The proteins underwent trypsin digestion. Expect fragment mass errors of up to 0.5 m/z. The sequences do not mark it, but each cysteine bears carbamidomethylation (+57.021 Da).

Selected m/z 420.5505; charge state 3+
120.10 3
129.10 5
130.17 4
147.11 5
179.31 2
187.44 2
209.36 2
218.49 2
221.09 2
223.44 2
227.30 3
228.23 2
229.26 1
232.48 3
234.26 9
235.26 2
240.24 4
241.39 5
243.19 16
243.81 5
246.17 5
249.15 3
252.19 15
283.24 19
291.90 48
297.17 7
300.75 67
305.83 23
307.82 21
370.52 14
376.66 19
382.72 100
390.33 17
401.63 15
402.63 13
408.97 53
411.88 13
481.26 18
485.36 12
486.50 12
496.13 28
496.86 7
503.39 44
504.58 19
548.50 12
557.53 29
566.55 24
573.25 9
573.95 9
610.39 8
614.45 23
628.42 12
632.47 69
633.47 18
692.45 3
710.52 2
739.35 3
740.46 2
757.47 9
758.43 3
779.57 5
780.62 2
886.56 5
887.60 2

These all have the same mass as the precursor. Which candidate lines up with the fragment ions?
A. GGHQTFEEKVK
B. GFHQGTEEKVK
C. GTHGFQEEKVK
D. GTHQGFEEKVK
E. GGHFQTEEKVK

Answer: A (GGHQTFEEKVK). Looking at matched b and y ions, we get 16 for A, 11 for B, 10 for C, 14 for D and 12 for E.

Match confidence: 0.99
Ions assigned:
- Imm-F, 120.10
- y1-H2O, 129.10
- y1, 147.11
- b3-H2O, 234.26
- b5^2, 241.39
- y2, 246.17
- b3, 252.19
- b6-H2O^2, 305.83
- y5-H2O^2, 307.82
- y9^3, 382.72
- y6^2, 390.33
- y10^3, 401.63
- b5, 481.26
- y4-H2O, 485.36
- y4, 503.39
- y4 M+1, 504.58
- b10-H2O^2, 548.50
- b10^2, 557.53
- y9^2, 573.25
- b6-H2O, 610.39
- y5-H2O, 614.45
- b6, 628.42
- y5, 632.47
- y5 M+1, 633.47
- b7-H2O, 739.35
- b7, 757.47
- b7 M+1, 758.43
- y6, 779.57
- y6 M+1, 780.62
- b8, 886.56
- b8 M+1, 887.60